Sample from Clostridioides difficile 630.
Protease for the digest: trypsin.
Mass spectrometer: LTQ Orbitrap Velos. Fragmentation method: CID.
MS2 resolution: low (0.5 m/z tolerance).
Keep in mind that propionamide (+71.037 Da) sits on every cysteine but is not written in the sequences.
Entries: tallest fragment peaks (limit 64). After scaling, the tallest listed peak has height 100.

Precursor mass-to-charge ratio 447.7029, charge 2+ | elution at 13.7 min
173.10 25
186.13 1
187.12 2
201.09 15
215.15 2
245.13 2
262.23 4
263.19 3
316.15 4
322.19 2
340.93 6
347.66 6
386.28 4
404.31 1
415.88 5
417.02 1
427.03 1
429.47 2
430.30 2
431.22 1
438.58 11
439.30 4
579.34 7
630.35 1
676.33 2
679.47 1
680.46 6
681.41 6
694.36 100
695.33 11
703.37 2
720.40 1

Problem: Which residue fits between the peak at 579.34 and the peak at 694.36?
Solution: It works out to 115.02, which fits aspartate (D) (residue mass 115.03).

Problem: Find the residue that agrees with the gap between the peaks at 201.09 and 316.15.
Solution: The peaks are 115.06 apart, matching aspartate (D) with residue mass 115.03.

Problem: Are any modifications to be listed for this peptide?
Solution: Reportable modification: yes; oxidation on M6.

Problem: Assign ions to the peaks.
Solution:
173.10 a2
201.09 b2
316.15 b3
322.19 y2
347.66 y5^2
438.58 prec-18^2
579.34 y4
694.36 y5
695.33 y5 isotope
703.37 b6-17

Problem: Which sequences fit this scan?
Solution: SIDEQM[Oxidation]R
Assignment confidence: almost certain, 99%
Competing matches: n/a

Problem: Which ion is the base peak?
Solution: The identity of the m/z 694.36 peak is y5: the last 5 residues (DEQMR), charge 1+.

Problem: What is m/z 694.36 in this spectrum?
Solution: Peak at m/z 694.36, assigned y5: the last 5 residues (DEQMR), charge 1+.

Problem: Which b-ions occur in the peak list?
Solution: b2 and b3.